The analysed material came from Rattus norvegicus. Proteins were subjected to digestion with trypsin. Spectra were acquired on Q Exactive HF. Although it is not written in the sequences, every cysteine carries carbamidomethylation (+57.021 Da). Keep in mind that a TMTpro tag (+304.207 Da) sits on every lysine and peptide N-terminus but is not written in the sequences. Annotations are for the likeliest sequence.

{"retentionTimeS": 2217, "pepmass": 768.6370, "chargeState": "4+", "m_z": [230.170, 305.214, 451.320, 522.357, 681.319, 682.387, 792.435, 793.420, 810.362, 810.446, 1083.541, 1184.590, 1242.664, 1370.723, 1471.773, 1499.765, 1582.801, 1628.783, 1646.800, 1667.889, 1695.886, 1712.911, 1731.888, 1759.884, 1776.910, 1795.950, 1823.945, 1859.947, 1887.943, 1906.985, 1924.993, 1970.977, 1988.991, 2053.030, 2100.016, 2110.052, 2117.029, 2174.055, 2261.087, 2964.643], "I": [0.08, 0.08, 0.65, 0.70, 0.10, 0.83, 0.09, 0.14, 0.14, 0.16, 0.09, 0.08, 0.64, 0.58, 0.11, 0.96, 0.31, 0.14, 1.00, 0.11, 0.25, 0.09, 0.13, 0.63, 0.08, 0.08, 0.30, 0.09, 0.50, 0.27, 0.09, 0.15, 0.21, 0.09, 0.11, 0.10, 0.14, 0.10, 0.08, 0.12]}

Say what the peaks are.
451.320 y1+; 522.357 y2+; 682.387 y3+; 810.446 y4+; 1083.541 y7+; 1184.590 y8+; 681.319 b3+; 810.362 b4+; 1242.664 b5+; 1370.723 b6+; 1499.765 b7+; 1646.800 b8+; 1759.884 b9+; 1887.943 b10+; 1988.991 b11+; 792.435 y4-H2O+; 793.420 y4-NH3+; 1582.801 b8-CH4SO+; 1628.783 b8-H2O+; 1695.886 b9-CH4SO+; 1823.945 b10-CH4SO+; 1924.993 b11-CH4SO+; 1970.977 b11-H2O+; 2100.016 b12-H2O+; 1471.773 a7+; 1731.888 a9+; 1859.947 a10+; 305.214 whole tag

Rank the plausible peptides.
CSEEKQEM(+15.99)LQTEGSQCAK (confidence 99%)

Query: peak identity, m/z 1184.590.
m/z 1184.590 = y8+; the last 8 residues (TEGSQCAK), charge 1+.

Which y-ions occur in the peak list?
y1, y2, y3, y4, y7 and y8.

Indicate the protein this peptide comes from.
V-type proton ATPase subunit H (Atp6v1h, A0A8I5ZWI2), residues 58 to 75.